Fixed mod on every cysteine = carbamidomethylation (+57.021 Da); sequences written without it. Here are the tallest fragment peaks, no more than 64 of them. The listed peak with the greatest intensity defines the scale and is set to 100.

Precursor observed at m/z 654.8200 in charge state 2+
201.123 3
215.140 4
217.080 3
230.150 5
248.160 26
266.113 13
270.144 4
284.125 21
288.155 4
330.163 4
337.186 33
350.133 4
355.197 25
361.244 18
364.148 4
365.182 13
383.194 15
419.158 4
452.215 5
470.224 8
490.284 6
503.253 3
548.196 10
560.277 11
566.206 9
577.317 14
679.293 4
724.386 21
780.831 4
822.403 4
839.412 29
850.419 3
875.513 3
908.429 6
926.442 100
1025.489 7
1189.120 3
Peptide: (pyro)-QATVSDFSEITK
Estimated probability: 99%
Modified residues: cyclisation to pyroglutamate on the N-terminus
Molecular formula: C57H89N13O22
Precursor mass error: +0.7 ppm
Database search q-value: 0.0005
Protein match: Large ribosomal subunit protein uL2 (rplB, B1XJT6)
Protein positions: 15-26
Precursor neutral mass: 1307.625 Da
Order taken from the database: Q1-T3, T11-K12
Peak annotations: 926.442: y(8), 839.412: y(7), 248.160: y(2), 355.197: a(4), 284.125: b(3), 724.386: y(6), 361.244: y(3), 383.194: b(4), 577.317: y(5), 365.182: b(4)-H2O, 266.113: b(3)-H2O, 470.224: b(5), 908.429: y(8)-H2O, 490.284: y(4), 230.150: y(2)-H2O, 452.215: b(5)-H2O, 364.148: internal FSE, 215.140: internal IT, 270.144: internal TVS-H2O, 330.163: internal SEI, 288.155: internal TVS, 350.133: internal SDF, 201.123: internal TV, 217.080: internal SE

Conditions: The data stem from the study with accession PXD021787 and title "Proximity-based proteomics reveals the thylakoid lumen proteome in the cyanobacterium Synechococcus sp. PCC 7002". The study covers Synechococcus sp. and Picosynechococcus sp. PCC 7002. Sample details: strain: PCC 7002; material: cells; medium: A+ medium, 37 °C, continuous light; treatment: biotin-phenol 2.5 mM 30 min then H2O2 10 mM 1 min (APEX2 labelling); extract: streptavidin enrichment of biotinylated proteins, on-bead trypsin digest. The proteins underwent trypsin digestion. Which instrument? Q Exactive HF-X. The software merged each recognised isotope cluster into one peak at charge 1.